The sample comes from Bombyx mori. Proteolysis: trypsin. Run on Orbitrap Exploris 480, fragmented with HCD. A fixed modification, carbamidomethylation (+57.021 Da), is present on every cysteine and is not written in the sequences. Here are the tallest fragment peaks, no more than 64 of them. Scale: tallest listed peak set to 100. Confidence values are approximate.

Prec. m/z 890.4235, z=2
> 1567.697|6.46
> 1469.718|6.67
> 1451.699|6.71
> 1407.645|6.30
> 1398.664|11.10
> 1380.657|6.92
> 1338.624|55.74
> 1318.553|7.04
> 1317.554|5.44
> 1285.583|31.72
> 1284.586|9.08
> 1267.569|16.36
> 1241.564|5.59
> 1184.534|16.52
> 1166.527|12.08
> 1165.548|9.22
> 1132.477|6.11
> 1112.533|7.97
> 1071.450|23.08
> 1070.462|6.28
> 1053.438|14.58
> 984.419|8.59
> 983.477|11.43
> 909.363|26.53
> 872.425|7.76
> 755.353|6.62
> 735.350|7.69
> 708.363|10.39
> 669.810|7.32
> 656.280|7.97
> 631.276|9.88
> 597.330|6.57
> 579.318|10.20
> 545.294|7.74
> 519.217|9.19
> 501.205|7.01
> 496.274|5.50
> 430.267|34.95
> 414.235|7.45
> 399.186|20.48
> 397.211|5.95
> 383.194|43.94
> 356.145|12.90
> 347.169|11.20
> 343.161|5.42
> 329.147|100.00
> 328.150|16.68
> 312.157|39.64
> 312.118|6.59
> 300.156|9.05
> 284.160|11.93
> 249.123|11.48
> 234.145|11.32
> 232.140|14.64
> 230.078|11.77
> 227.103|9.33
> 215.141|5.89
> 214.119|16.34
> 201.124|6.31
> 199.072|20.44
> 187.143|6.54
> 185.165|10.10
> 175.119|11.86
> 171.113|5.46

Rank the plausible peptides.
{"VNDLPEEFQYDPVSK": "99%"}

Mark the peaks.
b2 at 214.12, y2 at 234.15, internal PVS at 284.16, b3-NH3 at 312.12, internal DPV at 312.16, b3 at 329.15, internal NDL at 343.16, internal PEE at 356.15, internal DPVS at 399.19, y4 at 430.27, y5 at 545.29, internal PEEFQ at 631.28, y11 2+ at 669.81, y6 at 708.36, y8 at 983.48, y9 at 1112.53, y10 at 1241.56, y11 at 1338.62, y12 at 1451.70

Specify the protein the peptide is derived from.
Protein transport protein Sec24A (A0A8R2R1M4), residues 536 to 550.